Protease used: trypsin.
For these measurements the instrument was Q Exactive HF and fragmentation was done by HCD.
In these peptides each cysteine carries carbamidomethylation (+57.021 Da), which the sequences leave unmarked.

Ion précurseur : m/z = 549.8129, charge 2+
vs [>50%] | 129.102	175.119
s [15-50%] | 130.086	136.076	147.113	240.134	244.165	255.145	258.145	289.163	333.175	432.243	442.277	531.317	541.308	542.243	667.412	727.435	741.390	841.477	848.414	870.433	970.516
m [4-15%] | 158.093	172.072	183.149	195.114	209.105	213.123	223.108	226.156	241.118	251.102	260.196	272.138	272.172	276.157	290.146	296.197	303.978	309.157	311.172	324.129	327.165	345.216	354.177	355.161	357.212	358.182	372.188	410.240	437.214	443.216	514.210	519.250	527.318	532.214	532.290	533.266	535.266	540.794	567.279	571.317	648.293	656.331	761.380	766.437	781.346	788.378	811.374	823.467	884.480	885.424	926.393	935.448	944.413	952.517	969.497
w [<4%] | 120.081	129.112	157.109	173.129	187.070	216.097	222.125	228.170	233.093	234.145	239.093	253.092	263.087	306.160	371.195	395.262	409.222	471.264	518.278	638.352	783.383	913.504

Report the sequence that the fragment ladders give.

The precursor ion (m/z 549.8129, charge 2+) has a neutral mass of 1097.611 Da.

Starting from water plus a proton (19.018), the y series reads from the C-terminus:
y1 147.113: +128.095 = K
y2 276.157: +129.044 = E
y3 333.175: +57.018 = G
y4 432.243: +99.068 = V
y5 531.317: +99.074 = V
y7 727.435: +196.118 = possibly P + V
y8 841.477: +114.042 = N
y9 970.516: +129.039 = E
From the last y ion up to MH+: 128.10 = K

The b ions, taken from the N-terminus, build up from a proton (1.007):
b2 258.145: +257.138 = possibly E + K, or R + T
b3 372.188: +114.043 = N
b? 766.437: +394.249 = a stretch of undetermined residues
b? 823.467: +57.030 = G
b? 952.517: +129.050 = E
Last b -> MH+ - H2O (whole peptide): 128.09 = K

These singly charged ions give only part of the sequence: KEN(196.118 Da)VVGEK.

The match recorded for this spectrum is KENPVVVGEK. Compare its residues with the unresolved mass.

196.118: PV, 196.121 by calculation
Calculated mass 1097.608 Da; observed 1097.611 Da.

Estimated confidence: high, 99%
Peak identities:
ion	m/z
y1-H2O	129.102
y1-NH3	130.086
y1	147.113
b2-H2O	240.134
b2-NH3	241.118
b2	258.145
y2	276.157
int PVV	296.197
int NPV	311.172
y3	333.175
b3-H2O	354.177
b3-NH3	355.161
b3	372.188
int NPVV	410.240
y4	432.243
y5	531.317
p-NH3++	541.308
y7	727.435
b7	766.437
b8	823.467
y8	841.477
b9	952.517
y9	970.516